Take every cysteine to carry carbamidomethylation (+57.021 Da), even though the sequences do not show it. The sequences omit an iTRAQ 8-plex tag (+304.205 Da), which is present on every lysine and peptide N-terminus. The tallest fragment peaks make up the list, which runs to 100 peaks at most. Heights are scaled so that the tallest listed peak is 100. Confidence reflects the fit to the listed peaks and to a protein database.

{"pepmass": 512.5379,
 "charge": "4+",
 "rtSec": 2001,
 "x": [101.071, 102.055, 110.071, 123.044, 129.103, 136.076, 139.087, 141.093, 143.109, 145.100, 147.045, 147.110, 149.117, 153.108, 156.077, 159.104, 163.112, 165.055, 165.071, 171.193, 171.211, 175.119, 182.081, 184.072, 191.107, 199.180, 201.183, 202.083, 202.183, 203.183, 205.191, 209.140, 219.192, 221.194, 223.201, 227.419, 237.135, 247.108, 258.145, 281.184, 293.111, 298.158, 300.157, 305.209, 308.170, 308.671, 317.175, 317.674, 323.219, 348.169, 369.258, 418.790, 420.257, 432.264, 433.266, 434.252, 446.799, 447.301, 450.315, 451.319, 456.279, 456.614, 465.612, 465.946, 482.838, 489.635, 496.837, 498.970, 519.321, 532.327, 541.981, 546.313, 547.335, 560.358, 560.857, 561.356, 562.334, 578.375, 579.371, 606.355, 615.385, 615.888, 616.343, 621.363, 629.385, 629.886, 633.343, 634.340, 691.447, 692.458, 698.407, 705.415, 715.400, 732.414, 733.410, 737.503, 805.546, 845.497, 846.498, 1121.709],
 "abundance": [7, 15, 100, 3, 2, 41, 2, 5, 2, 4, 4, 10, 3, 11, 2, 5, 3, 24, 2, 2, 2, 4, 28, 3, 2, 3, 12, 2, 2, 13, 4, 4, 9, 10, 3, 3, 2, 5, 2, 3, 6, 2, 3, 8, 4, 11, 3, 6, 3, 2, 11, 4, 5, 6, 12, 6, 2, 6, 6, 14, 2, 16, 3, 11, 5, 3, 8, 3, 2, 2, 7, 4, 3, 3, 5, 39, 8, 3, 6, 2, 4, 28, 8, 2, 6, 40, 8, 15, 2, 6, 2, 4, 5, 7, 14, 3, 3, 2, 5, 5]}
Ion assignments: H immonium = 110.07; Y immonium = 136.08; b6 2+ = 629.89; b5 2+ = 561.36; y1 = 182.08; E immonium = 102.06; b1 2+ = 369.26; b7 3+ = 465.95; b4 2+ = 496.84; tag ion = 305.21; b9 3+ = 541.98; b3 2+ = 447.30; y2-H2O = 293.11; b6 3+ = 420.26; b5 = 1121.71; b2 2+ = 418.79; internal HV-CO = 209.14; b8 3+ = 498.97; b1 = 737.50; internal HV = 237.14; b7 2+ = 698.41; b6-NH3 2+ = 621.36
Ranking:
1. KVGVEHHVEIEY (0.99)
Theoretical neutral mass: 2046.1359 Da; Error: -6.6 ppm; Intensity explained: 44%; Cleavages seen: 10 of 11; Measured neutral mass: 2046.122 Da; Specificity: one end was not made by the enzyme

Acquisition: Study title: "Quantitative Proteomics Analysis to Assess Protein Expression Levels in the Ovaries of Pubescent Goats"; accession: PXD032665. Sample origin: Capra hircus. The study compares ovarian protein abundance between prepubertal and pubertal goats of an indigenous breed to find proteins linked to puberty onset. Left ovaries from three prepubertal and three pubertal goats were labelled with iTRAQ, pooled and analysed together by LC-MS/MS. Recorded for this sample: strain: Anhui white goat; material: ovary; itraq mix: prepubertal and pubertal ovaries. The protease here was trypsin. These spectra were measured on Q Exactive HF.